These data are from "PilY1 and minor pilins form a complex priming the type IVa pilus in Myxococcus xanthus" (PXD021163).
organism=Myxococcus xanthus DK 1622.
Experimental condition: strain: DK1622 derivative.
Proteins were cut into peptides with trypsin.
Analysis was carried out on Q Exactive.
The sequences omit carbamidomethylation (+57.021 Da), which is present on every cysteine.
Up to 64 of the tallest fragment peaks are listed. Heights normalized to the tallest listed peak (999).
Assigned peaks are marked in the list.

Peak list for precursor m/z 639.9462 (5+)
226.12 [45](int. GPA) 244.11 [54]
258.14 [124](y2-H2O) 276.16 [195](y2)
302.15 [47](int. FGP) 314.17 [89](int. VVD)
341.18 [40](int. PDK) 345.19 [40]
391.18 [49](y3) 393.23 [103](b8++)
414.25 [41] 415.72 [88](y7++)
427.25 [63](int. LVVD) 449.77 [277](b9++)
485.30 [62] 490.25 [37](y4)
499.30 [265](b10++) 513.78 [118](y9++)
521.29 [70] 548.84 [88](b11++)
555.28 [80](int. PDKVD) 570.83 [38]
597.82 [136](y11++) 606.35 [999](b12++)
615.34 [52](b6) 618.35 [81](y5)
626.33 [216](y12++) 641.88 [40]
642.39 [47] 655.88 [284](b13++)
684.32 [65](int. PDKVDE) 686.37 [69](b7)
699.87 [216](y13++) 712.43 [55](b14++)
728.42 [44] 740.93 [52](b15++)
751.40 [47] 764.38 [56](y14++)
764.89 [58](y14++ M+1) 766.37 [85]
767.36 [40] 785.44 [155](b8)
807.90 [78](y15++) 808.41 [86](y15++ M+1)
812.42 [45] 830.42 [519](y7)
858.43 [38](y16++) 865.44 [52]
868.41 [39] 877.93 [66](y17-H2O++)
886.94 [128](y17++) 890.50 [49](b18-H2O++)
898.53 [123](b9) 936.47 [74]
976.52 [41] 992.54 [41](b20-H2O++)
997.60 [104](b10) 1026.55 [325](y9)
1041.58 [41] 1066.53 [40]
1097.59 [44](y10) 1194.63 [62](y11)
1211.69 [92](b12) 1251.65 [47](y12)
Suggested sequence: AVVAHHAVLVVDVLGTSEFGPAPVPDKVDEK
Conf.: firm
PTMs: none | Elemental formula: C145H231N37O44 | Intensity explained: 86% | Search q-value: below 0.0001 | Protein: Biosynthetic arginine decarboxylase (speA, Q1D8R4) | Residues: 365-395 | Species: Myxococcus xanthus | Measured neutral mass: 3194.695 Da